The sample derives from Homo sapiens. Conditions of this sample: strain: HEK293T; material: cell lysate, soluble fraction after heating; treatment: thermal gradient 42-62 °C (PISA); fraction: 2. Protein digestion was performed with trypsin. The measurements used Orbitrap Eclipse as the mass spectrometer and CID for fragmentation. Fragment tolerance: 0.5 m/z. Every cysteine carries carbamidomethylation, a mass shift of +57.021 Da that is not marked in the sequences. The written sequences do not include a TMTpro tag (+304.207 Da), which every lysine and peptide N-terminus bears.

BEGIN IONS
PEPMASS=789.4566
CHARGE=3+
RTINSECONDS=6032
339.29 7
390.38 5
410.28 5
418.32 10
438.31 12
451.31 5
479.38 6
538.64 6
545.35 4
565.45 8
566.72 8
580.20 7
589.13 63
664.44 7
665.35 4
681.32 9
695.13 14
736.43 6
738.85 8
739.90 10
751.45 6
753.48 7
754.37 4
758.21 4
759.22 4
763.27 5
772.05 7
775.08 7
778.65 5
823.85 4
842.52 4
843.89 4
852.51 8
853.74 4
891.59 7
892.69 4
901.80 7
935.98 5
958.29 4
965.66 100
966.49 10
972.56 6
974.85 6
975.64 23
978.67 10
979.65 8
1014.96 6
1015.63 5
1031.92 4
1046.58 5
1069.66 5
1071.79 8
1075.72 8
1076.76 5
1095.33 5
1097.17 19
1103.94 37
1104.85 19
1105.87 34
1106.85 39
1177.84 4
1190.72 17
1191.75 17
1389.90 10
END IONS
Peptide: IFVGGLSPDTPEEKIR
Estimated confidence: 0.99
Next best: none found
Modified residues: only the fixed ones | Molecular formula: C95[13C]14H178N22[15N]4O31 | Share of listed intensity explained: 24% | Species: Homo sapiens | Residues the ladder does not order: S7-D9, T10-R16
Peak assignments:
390.38	a1
418.32	b1
565.45	b2
589.13	y7 2+
664.44	b3
695.13	y9 2+ or b11 2+
738.85	y10 2+
778.65	b5
891.59	b6
892.69	b6 13C
901.80	y14 2+
978.67	y5 or b7
1075.72	y6 or b8
1190.72	b9